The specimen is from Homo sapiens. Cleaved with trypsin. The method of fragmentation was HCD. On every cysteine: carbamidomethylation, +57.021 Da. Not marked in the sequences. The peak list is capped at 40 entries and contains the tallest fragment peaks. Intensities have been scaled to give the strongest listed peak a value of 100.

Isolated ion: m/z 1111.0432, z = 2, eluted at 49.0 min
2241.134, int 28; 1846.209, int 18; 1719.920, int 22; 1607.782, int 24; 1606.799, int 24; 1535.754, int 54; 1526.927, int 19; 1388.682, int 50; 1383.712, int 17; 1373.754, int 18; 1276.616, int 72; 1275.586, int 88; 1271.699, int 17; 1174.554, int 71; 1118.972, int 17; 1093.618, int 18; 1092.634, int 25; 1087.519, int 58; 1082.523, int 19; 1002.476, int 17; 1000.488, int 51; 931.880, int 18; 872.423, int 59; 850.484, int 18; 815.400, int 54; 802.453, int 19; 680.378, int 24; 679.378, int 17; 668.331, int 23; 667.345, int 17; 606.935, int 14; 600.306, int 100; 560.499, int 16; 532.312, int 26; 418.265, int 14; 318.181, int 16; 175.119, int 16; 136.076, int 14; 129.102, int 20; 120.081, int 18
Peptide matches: {"GNSELLAFLTSSGAGSQPEAQR via the M+1 peak": "65%", "GN(deam)SELLAFLTSSGAGSQPEAQR": "20%"}
Species: Homo sapiens
Measured neutral mass: 2220.072 Da (M+1 peak)
Assigned peaks (first sequence): {"120.081": "imm(F)", "175.119": "y_1", "600.306": "y_5", "667.345": "b_7-H2O", "668.331": "b_7-NH3", "815.400": "y_7", "872.423": "y_8", "1000.488": "y_10", "1087.519": "y_11", "1174.554": "y_12", "1275.586": "y_13", "1388.682": "y_14", "1535.754": "y_15", "1606.799": "y_16"}